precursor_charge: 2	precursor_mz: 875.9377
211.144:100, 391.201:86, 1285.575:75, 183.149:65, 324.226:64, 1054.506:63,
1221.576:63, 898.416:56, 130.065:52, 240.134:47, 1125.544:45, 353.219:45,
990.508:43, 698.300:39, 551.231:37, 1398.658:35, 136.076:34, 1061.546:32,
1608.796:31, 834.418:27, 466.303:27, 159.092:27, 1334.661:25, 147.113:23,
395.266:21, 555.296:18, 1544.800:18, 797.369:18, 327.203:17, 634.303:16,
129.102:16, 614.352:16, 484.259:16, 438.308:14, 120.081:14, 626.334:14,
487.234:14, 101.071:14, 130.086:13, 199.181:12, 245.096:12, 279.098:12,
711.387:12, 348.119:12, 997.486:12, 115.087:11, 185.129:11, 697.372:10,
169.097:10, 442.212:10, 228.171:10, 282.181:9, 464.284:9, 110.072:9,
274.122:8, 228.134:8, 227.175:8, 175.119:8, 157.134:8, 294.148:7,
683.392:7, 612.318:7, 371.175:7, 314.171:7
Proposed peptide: AAPLLC[+57.0215]AGVTVFC[+57.0215]PM[+15.9949]K [0.99]
Mods: carbamidomethylation on C6, carbamidomethylation on C13 and oxidation on M15 | Chemical formula: C77H127N19O21S3 | Calculated monoisotopic mass: 1749.8616 Da | Precursor mass error: -0.4 ppm | Matched intensity: 84% | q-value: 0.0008 | Measured neutral mass: 1749.861 Da | Stretches of unproven order: none
Explained peaks: 147.11 is y1 +K, 294.15 is y2 +M[+15.9949], 391.20 is y3 +P, 551.23 is y4 +C[+57.0215], 698.30 is y5 +F, 797.37 is y6 +V, 898.42 is y7 +T, 997.49 is y8 +V, 1054.51 is y9 +G, 1125.54 is y10 +A, 1285.58 is y11 +C[+57.0215], 1398.66 is y12 +L, 1608.80 is y14 +PL, 240.13 is b3 +AAP, 353.22 is b4 +L, 466.30 is b5 +L, 626.33 is b6 +C[+57.0215], 697.37 is b7 +A, 129.10 is y1-H2O, 130.09 is y1-NH3, 327.20 is y3-CH4SO, 487.23 is y4-CH4SO, 634.30 is y5-CH4SO, 834.42 is y7-CH4SO, 990.51 is y9-CH4SO, 1061.55 is y10-CH4SO, 1221.58 is y11-CH4SO, 1334.66 is y12-CH4SO, 1544.80 is y14-CH4SO, 115.09 is a2, 438.31 is a5, 169.10 is int(AP), 183.15 is int(PL-CO), 199.18 is int(LL-CO), 211.14 is int(PL), 227.18 is int(LL), 228.13 is int(AGV), 245.10 is int(PM[+15.9949]), 274.12 is int(LC[+57.0215]), 282.18 is int(APL), 324.23 is int(PLL), 395.27 is int(APLL), 484.26 is int(PLLC[+57.0215]), 555.30 is int(PLLC[+57.0215]A), 612.32 is int(PLLC[+57.0215]AG), 120.08 is F immonium

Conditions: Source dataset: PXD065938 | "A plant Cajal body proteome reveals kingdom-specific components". The analysed material came from Nicotiana benthamiana. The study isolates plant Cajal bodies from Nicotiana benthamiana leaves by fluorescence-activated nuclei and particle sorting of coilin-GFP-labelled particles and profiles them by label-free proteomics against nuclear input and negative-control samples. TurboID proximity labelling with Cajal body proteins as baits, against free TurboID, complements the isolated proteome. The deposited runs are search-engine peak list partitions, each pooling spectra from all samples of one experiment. Formaldehyde-fixed leaves; FANS then FAPS of CoilinA-GFP particles, ultracentrifugation; or TurboID biotin labelling with streptavidin enrichment. SDS-PAGE in-gel digestion, C18 StageTips; nanoLC-MS/MS on Exploris 480 (top20 HCD) or Q Exactive HF (top7). Sample details: material: leaf; extract: streptavidin-enriched biotinylated proteins; treatment: biotin labelling; method: Q Exactive HF, top7; pooled peak list. The enzyme used for digestion was trypsin. These are deconvoluted peaks, so an ion of higher charge, the precursor included, can appear at its 1+ m/z.